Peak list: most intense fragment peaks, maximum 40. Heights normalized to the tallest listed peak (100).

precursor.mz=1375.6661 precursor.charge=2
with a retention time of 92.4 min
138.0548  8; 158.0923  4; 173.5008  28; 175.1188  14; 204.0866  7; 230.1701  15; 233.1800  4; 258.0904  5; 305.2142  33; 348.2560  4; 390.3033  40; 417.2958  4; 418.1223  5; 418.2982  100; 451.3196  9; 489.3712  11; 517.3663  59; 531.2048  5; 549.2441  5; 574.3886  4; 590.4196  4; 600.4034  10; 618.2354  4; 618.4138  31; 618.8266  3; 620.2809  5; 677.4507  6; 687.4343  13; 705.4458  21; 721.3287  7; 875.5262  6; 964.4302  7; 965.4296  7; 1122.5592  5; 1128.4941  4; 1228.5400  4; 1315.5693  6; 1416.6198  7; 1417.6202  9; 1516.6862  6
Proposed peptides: {"[TMTpro]-LVTSPC[Carbamidomethyl]C[Carbamidomethyl]IVTSTYGWTANMER": "99%"}
Modifications: a TMTpro tag on the N-terminus, carbamidomethylation on C6 and carbamidomethylation on C7
Molecular formula: C112[13C]7H189N29[15N]2O37S3
Precursor error: -0.8 ppm
Share of listed intensity explained: 80%
Bonds covered: 13 of 20
Neutral mass: 2749.318 Da
Order not fixed by the main ion series: P5-C7, I8-V9, T12-Y13, G14-W15, N18-E20
Marked peaks: 418.2982 [b1], 517.3663 [b2], 390.3033 [a1], 305.2142 [whole tag], 618.4138 [b3], 705.4458 [b4], 175.1188 [y1], 687.4343 [b4-H2O], 489.3712 [a2], 600.4034 [b3-H2O], 1417.6202 [y12 13C], 965.4296 [y8 13C], 1416.6198 [y12], 964.4302 [y8], 721.3287 [y6], 677.4507 [a4], 1315.5693 [y11], 620.2809 [y5], 549.2441 [y4], 531.2048 [int. PC[Carbamidomethyl]C[Carbamidomethyl]I], 258.0904 [int. PC[Carbamidomethyl]], 418.1223 [int. PC[Carbamidomethyl]C[Carbamidomethyl]], 1122.5592 [b7], 590.4196 [a3], 158.0923 [y1-NH3], 1228.5400 [y10]

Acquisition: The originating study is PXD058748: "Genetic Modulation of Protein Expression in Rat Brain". Source organism: Rattus norvegicus. Conditions of this sample: material: whole brain. Peptides were produced with trypsin as the protease. The instrument was Orbitrap Fusion, and the fragmentation method was HCD.